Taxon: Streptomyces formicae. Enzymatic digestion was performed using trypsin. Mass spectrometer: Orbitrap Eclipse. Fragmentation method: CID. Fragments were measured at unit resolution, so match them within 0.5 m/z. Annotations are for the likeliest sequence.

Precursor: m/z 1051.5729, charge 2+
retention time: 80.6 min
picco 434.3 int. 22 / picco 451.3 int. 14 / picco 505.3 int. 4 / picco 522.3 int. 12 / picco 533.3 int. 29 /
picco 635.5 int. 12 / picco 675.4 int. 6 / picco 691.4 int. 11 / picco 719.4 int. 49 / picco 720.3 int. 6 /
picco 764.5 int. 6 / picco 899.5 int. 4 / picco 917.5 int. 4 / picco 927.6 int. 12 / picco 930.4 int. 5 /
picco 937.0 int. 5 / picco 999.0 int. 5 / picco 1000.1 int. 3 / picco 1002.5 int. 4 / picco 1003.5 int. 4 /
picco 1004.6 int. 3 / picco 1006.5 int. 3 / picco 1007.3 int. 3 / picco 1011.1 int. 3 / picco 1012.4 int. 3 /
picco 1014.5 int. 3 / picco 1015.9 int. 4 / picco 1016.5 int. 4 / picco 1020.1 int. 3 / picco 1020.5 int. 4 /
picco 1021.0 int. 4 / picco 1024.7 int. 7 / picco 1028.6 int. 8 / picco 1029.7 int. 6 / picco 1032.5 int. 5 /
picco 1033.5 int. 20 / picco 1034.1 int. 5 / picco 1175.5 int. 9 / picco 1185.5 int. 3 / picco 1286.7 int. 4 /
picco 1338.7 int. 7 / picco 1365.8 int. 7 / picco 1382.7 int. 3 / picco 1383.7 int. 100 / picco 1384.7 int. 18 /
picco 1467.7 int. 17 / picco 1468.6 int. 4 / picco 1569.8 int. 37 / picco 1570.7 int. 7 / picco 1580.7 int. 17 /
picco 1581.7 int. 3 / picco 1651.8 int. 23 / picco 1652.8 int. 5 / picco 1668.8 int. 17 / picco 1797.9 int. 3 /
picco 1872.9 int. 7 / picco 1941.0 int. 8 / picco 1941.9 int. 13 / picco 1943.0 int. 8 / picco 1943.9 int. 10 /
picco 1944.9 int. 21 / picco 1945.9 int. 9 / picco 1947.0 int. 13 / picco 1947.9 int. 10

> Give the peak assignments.
b1 at 434.3, y1 at 451.3, y2 at 522.3, b2 at 533.3, y3 at 635.5, a3 at 691.4, b3 at 719.4, b3 13C at 720.3, y4 at 764.5, b5-H2O at 899.5, b5 at 917.5, y5 at 927.6, b6-H2O at 1028.6, b6-H2O 13C at 1029.7, b7 at 1175.5, y7 at 1185.5, y8 at 1286.7, b8 at 1338.7, y9-H2O at 1365.8, y9 at 1383.7, y9 13C at 1384.7, b9 at 1467.7, b9 13C at 1468.6, y10 at 1569.8, y10 13C at 1570.7, b10 at 1580.7, b10 13C at 1581.7, b11 at 1651.8, b11 13C at 1652.8, y11 at 1668.8

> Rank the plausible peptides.
[TMTpro]-EVWPTEEYELAK[TMTpro] - 0.99

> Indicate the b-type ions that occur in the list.
b1, b2, b3, b5, b7, b8, b9, b10 and b11.